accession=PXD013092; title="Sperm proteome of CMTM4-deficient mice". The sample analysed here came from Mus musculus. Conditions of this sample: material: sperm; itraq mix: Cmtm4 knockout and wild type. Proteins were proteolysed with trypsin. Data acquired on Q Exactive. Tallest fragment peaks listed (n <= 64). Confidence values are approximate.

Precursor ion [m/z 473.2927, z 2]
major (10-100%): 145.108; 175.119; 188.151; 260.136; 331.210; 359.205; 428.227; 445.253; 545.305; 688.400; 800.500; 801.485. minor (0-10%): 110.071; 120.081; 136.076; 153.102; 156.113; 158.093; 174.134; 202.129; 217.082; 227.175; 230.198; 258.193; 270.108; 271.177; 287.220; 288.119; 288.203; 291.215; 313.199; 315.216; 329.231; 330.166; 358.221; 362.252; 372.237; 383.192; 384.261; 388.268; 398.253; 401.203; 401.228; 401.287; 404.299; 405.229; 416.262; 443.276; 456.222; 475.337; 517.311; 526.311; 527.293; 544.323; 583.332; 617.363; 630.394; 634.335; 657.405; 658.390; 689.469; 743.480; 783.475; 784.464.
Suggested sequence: [iTRAQ4plex]-LASEILR
Probability correct: 90%
Theoretical neutral mass: 944.5777 Da | Explained intensity: 29% | Backbone bonds with an ion: 6 of 6 | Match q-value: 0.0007 | Observed mass: 944.571 Da | Stretches of unproven order: none
Ions assigned: cleaved tag 145.108, y1-NH3 158.093, y1 175.119, a1 230.198, b1 258.193, ASE-H2O internal 270.108, y2-NH3 271.177, ASE internal 288.119, y2 288.203, b2 329.231, SEI internal 330.166, y3-NH3 384.261, a3 388.268, b3-H2O 398.253, ASEI internal 401.203, y3 401.287, b3 416.262, a4 517.311, b4-H2O 527.293, b4 545.305, y5 617.363, a5 630.394, b5 658.390, y6 688.400